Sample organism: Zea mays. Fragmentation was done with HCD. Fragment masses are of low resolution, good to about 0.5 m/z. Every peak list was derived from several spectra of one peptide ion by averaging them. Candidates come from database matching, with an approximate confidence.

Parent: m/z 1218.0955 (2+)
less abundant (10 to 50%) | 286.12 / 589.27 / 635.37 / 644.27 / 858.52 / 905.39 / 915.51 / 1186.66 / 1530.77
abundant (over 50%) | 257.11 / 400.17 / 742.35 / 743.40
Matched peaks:
y(7)	743.40
y(8)	858.52
y(9)	915.51
y(12)	1186.66
y(15)	1530.77
b(3)	400.17
b(7)	742.35
b(8)	905.39
a(2)	257.11
Leading candidate: HFDTAAVYNTEASLGDAVVEAVR
Estimated probability: 90%
Also possible: none in contention
Mods: none
Elemental formula: C106H163N29O37
Theoretical neutral mass: 2434.1765 Da
Share of listed intensity explained: 81%